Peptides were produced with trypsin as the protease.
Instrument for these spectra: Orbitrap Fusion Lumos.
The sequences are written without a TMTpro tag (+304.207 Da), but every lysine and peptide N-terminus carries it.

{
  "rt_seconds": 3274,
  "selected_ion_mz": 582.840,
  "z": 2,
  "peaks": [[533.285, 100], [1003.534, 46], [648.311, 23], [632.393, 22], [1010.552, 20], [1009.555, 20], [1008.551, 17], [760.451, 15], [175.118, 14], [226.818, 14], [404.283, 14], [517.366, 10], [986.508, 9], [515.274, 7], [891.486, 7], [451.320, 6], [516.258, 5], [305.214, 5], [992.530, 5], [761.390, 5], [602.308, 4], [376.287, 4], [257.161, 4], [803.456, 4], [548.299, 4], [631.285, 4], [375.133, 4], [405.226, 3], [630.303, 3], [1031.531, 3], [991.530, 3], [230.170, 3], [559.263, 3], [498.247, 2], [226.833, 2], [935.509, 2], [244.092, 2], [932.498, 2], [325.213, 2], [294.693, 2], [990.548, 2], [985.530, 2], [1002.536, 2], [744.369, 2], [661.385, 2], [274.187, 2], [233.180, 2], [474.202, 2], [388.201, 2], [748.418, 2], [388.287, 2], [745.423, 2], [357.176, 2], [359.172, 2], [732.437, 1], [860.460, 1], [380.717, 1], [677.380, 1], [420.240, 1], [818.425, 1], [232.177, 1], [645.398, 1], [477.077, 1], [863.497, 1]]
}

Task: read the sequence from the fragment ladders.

Precursor (2+) at m/z 582.840: neutral mass 1163.665 Da.

y ladder (C-terminus first), start = water + proton (19.018):
y1 175.118: +156.100 = R
y2 274.187: +99.069 = V
y3 405.226: +131.039 = M
y4 533.285: +128.059 = Q
y5 648.311: +115.026 = tentatively D
y6 761.390: +113.079 = L/I
What is left from the last y ion to MH+: 403.28 = V with the terminal +304.21

From the N-terminus, the b series, with one proton (1.007) as its origin:
b1 404.283: +403.276 = V with the terminal +304.21
b2 517.366: +113.083 = L/I
b3 632.393: +115.027 = tentatively D
b4 760.451: +128.058 = Q
b5 891.486: +131.035 = M
b6 990.548: +99.062 = V
MH+ - H2O - last b ion: 156.11 = R

So far the sequence reads VL(115.027 Da)QMVR, with masses in place of the unread parts. Read L as L or I.

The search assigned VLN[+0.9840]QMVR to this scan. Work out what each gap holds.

115.027: N[+0.9840], 115.027 by calculation
Peptide mass: 1163.666 Da (calculated).

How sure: firm, 99%
Fragment annotation:
- y1, 175.118
- y2, 274.187
- y3, 405.226
- y4, 533.285
- y5, 648.311
- y6, 761.390
- b1, 404.283
- b2, 517.366
- b3, 632.393
- b4, 760.451
- b5, 891.486
- b6, 990.548
- y2-NH3, 257.161
- y3-NH3, 388.201
- y4-H2O, 515.274
- y4-NH3, 516.258
- y5-NH3, 631.285
- y6-NH3, 744.369
- a1, 376.287
- a5, 863.497
- internal N[+0.9840]Q, 244.092
- internal LN[+0.9840]Q, 357.176
- internal QMV, 359.172
- internal N[+0.9840]QM, 375.133
- internal N[+0.9840]QMV, 474.202
- tag ion, 305.214